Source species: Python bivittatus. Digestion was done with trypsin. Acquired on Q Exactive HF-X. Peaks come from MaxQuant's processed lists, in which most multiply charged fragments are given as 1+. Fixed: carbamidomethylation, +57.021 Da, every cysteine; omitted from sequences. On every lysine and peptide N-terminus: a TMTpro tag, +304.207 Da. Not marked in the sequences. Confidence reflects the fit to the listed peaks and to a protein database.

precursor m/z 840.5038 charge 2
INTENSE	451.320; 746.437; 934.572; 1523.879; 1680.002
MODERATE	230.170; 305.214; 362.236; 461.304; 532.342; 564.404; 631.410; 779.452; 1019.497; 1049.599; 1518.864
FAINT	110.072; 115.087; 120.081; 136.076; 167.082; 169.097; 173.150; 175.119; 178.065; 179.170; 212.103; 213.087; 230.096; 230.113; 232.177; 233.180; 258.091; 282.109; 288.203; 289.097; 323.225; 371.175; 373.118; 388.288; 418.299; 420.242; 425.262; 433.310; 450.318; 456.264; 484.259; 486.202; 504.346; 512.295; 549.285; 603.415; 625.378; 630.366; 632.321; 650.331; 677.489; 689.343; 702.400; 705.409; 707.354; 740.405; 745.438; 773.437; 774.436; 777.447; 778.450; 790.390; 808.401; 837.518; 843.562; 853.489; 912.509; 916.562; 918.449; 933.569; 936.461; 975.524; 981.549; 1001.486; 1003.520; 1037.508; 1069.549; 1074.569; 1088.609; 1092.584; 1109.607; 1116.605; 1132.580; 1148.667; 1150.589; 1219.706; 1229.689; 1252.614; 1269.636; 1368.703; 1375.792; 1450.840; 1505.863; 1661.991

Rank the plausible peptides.
#1 GVAVDPCLIK (prob. 0.99)

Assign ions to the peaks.
934.572 y5+ | 746.437 b5+ | 1680.002 parent+ | 451.320 y1+ | 532.342 b3+ | 631.410 b4+ | 461.304 b2+ | 564.404 y2+ | 362.236 b1+ | 305.214 cleaved tag | 1049.599 y6+ | 677.489 y3+ | 1116.605 b8+ | 433.310 a2+ | 1229.689 b9+ | 1003.520 b7+ | 371.175 internal-PCL | 1219.706 y8+ | 603.415 a4+ | 1148.667 y7+ | 258.091 internal-PC | 484.259 internal-PCLI | 837.518 y4+ | 1088.609 a8+ | 504.346 a3+ | 486.202 internal-DPCL | 975.524 a7+ | 230.096 internal-PC-CO | 373.118 internal-DPC | 213.087 internal-DP